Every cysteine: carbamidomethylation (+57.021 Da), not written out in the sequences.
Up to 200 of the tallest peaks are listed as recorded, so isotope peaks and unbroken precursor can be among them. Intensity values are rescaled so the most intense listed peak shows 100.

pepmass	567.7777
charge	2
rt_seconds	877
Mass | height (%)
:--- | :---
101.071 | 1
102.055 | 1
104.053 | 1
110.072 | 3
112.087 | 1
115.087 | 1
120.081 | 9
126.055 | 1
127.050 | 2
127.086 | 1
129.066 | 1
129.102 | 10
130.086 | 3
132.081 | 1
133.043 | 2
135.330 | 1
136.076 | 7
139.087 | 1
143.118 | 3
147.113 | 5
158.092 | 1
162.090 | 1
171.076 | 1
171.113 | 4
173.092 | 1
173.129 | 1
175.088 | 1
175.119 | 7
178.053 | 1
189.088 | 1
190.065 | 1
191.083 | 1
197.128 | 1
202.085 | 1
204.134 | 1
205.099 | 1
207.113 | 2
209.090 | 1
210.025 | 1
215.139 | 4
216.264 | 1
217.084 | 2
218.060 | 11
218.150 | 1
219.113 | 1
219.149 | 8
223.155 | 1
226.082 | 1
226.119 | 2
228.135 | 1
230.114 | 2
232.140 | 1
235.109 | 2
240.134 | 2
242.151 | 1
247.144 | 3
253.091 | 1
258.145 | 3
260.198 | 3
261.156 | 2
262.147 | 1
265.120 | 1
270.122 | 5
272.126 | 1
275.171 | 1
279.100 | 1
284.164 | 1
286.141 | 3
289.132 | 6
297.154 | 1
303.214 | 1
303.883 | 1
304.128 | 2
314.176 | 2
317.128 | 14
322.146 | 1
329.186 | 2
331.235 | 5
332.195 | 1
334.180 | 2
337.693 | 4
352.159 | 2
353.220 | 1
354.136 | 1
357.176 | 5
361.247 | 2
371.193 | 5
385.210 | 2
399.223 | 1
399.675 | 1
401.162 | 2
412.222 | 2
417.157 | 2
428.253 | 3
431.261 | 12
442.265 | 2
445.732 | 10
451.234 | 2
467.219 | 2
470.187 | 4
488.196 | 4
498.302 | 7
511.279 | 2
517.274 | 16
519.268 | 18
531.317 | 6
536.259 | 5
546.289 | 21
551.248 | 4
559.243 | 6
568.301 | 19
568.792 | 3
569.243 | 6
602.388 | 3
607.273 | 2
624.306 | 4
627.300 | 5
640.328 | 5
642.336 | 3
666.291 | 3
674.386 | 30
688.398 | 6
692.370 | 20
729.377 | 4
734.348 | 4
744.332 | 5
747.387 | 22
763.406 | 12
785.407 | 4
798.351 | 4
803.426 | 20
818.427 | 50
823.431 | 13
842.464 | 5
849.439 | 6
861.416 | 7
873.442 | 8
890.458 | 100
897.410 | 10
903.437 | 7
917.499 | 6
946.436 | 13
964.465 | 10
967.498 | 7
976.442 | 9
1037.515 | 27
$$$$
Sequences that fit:
#1 CGVASEAEALK (99%)
PTMs: only the fixed ones; Elemental formula: C46H79N13O18S; Calculated monoisotopic mass: 1133.5387 Da; Precursor mass error: +1.9 ppm; Backbone bonds with an ion: 7 of 10; Source protein: Methyltransferase FkbM domain-containing protein (PPAR00522_LOCUS10330, A0A7S0V0L3)
Annotation: 147.113 y1 | 260.198 y2 | 331.235 y3 | 531.317 y5 | 747.387 y7 | 818.427 y8 | 917.499 y9 | 218.060 b2 | 317.128 b3 | 129.102 y1-18 | 130.086 y1-17 | 442.265 y4-18 | 729.377 y7-18 | 133.043 a1 | 190.065 a2 | 289.132 a3 | 102.055 Imm-E

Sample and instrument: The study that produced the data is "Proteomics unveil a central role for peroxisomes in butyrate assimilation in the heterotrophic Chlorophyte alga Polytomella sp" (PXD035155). The sample under study is from Polytomella sp. SAG 198.80. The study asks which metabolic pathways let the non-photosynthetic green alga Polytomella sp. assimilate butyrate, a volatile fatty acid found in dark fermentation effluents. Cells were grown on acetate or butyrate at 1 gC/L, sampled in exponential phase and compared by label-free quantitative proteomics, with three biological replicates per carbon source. Sample details: strain: SAG 198.80; material: cells; medium: HAP medium with acetate (1 gC/L); time: exponential growth phase. Digestion enzyme: trypsin. Acquired on Q Exactive HF.